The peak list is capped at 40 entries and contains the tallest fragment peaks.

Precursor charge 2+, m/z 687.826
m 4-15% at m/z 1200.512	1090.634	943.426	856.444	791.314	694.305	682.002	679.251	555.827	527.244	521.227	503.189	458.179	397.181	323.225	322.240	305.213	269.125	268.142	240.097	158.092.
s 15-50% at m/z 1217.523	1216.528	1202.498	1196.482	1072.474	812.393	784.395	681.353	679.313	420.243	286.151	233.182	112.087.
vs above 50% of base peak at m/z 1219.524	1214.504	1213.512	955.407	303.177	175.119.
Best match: [+304.2071]-DFNMMEQR
Confidence: near certain
PTMs: a TMTpro tag on the N-terminus; Chemical formula: C51[13C]7H92N14[15N]2O18S2; Bond coverage: 6 of 7; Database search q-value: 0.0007; Species: Homo sapiens; Neutral mass: 1373.637 Da; Termini: one end was not made by the enzyme; Residues the ladder does not order: F2-N3
Identified fragments: {"imm R-NH3": 112.087, "y(1)-NH3": 158.092, "y(1)": 175.119, "y(2)-NH3": 286.151, "y(2)": 303.177, "cleaved tag": 305.213, "b(1)": 420.243, "prec-NH3++": 679.313, "b(3)": 681.353, "y(5)": 694.305, "a(4)": 784.395, "y(6)-NH3": 791.314, "b(4)": 812.393, "b(5)": 943.426, "y(7)": 955.407, "b(6)": 1072.474, "b(7)": 1200.512}

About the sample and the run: The sample under study is from Homo sapiens. Sample conditions: run type: fraction series; material: spinal cord tissue; extract: high-pH reversed-phase peptide fraction; fraction: 62. Digest: trypsin. Setup: Orbitrap Astral, HCD.